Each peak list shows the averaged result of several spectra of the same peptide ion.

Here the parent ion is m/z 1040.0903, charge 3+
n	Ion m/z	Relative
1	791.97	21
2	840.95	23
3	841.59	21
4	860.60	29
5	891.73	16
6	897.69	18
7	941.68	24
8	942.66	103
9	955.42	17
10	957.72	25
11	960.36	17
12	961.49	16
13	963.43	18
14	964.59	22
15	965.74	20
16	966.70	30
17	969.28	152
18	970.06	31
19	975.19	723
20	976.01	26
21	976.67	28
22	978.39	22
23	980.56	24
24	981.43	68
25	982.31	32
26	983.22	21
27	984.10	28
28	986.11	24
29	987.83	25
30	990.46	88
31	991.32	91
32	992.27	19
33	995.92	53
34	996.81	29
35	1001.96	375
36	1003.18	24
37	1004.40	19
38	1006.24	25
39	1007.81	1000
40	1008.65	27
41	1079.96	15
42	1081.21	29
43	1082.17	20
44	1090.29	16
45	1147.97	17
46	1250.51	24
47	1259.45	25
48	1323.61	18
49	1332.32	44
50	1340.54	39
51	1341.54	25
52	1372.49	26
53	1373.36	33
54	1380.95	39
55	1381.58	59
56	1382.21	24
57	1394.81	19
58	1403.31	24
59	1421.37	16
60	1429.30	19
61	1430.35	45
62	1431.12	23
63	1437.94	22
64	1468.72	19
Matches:
- SQDSYENHTYDKS(ph)NNS(ph)IDLKDEDIK (prob. 0.75)
- SQDS(ph)YENHTYDKSNNS(ph)IDLKDEDIK (prob. 0.05)
Fragment ions for the leading candidate: 860.60: y7, 975.19: y8, 1340.54: b11, 1250.51: b20²⁺, 1403.31: y23-H3PO4²⁺, 1081.21: b18-H3PO4²⁺, 1007.81: p-H3PO4³⁺, 976.01: y8 13C, 1341.54: b11 13C

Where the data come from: Material from Plasmodium falciparum was analysed. The data were collected using CID fragmentation. Fragment m/z values are accurate only to about 0.5.